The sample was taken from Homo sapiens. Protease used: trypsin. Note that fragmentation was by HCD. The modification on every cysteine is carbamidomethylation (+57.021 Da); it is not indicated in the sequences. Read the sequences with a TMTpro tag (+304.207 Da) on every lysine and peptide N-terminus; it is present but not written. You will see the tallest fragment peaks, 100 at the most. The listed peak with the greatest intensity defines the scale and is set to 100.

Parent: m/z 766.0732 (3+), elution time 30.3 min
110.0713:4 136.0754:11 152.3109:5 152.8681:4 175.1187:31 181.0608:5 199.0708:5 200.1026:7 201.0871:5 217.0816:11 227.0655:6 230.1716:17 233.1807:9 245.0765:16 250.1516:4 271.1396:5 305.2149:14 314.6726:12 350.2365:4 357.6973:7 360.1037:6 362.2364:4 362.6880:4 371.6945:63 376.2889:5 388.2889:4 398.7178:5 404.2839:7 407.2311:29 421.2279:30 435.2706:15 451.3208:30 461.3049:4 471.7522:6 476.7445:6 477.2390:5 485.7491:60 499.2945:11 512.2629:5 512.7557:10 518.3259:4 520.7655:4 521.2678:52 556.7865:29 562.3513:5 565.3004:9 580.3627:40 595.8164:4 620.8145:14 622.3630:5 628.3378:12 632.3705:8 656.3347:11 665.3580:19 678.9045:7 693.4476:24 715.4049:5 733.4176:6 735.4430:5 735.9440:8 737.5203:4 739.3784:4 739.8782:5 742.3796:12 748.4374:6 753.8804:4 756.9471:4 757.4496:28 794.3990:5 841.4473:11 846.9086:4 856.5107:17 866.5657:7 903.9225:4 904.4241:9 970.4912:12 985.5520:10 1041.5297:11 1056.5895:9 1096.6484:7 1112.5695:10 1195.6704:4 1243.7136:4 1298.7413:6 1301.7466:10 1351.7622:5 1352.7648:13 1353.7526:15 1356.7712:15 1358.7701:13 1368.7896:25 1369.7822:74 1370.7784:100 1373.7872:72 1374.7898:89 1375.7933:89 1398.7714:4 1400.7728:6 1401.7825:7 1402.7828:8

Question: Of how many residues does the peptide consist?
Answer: It has 15 residues.

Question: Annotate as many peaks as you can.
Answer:
m/z 371.69: b4++
m/z 485.75: b6++
m/z 521.27: b7++
m/z 580.36: y2
m/z 421.23: b5++
m/z 451.32: y1
m/z 556.79: b8++
m/z 693.45: y3
m/z 856.51: y4
m/z 620.81: b9++
m/z 305.21: cleaved tag
m/z 742.38: b4
m/z 970.49: b6
m/z 314.67: b3++
m/z 628.34: b3
m/z 841.45: b5
m/z 656.33: b10++
m/z 499.29: b2
m/z 1041.53: b7
m/z 136.08: Imm-Y
m/z 512.76: b7-NH3++
m/z 985.55: y5
m/z 1112.57: b8
m/z 1056.59: y6
m/z 476.74: b6-H2O++
m/z 477.24: b6-NH3++
m/z 512.26: b7-H2O++
m/z 562.35: y2-H2O
m/z 271.14: int AAQ
m/z 362.69: b4-H2O++
m/z 250.15: b2++
m/z 110.07: Imm-H
m/z 362.24: b1

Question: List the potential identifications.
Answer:
* GHENVEAAQAEYIEK	firm, 99%

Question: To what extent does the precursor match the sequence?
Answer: The m/z should be 766.0737 in theory, so the error is -0.6 ppm.

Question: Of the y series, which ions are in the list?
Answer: y1, y2, y3, y4, y5 and y6.